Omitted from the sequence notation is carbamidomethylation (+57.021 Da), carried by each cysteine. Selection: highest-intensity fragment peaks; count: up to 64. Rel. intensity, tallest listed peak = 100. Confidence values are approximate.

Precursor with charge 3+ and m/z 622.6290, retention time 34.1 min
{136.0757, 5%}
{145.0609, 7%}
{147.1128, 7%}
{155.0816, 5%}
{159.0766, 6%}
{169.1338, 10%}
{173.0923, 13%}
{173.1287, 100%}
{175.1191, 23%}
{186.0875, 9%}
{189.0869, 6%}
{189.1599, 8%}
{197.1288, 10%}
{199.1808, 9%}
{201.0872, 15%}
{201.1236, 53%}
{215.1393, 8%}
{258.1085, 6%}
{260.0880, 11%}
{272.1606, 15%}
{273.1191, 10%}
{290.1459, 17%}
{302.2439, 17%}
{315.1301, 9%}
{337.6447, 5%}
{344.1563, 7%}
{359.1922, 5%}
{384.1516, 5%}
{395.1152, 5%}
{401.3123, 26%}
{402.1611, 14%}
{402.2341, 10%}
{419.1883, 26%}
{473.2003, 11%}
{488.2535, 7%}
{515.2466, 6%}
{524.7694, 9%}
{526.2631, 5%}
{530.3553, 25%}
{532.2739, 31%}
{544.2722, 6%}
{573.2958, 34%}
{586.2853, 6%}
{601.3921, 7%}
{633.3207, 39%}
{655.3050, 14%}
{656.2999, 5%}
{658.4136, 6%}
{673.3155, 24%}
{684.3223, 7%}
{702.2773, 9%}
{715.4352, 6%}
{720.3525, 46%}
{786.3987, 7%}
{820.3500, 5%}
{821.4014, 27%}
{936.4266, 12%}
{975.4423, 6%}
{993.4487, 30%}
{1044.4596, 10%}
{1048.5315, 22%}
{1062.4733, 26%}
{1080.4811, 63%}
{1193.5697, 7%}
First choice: SLASGQEISGDTSTLEDR (99%)
Monoisotopic mass: 1864.8650 Da | Error: +0.1 ppm | Source protein: Acetyl-coenzyme A synthetase (acsA, Q55404) | Location: 627-644 | Protein's organism: Synechocystis sp. | Precursor neutral mass: 1864.865 Da | Residues whose order the peaks leave open: S1-L2, G5-Q6
Fragment matches: 145.0609: int SG, 159.0766: int AS, 173.1287: a2, 175.1191: y1, 186.0875: int GQ, 189.0869: int TS, 197.1288: int TL-H2O, 201.1236: b2, 215.1393: int TL, 258.1085: int QE, 260.0880: int SGD, 272.1606: b3, 273.1191: y2-NH3, 290.1459: y2, 315.1301: int GQE, 344.1563: int ASGQ, 359.1922: b4, 402.1611: y3-NH3, 419.1883: y3, 515.2466: y4-NH3, 526.2631: b6-H2O, 532.2739: y4, 544.2722: b6, 633.3207: y5, 655.3050: b7-H2O, 673.3155: b7, 720.3525: y6, 786.3987: b8, 821.4014: y7, 936.4266: y8, 975.4423: y9-H2O, 993.4487: y9, 1062.4733: y10-H2O, 1080.4811: y10, 1193.5697: y11

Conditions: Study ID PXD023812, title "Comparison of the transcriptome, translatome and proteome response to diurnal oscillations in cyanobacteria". Sample origin: Synechocystis sp. PCC 6803 substr. GT-I. Sample details: strain: PCC 6803 substrain GT-I; material: cells; medium: BG-11; setting: turbidostat photobioreactor, artificial day-night light regime, 7% CO2. Proteins were proteolysed with trypsin. Recorded with HCD fragmentation (instrument: Q Exactive HF).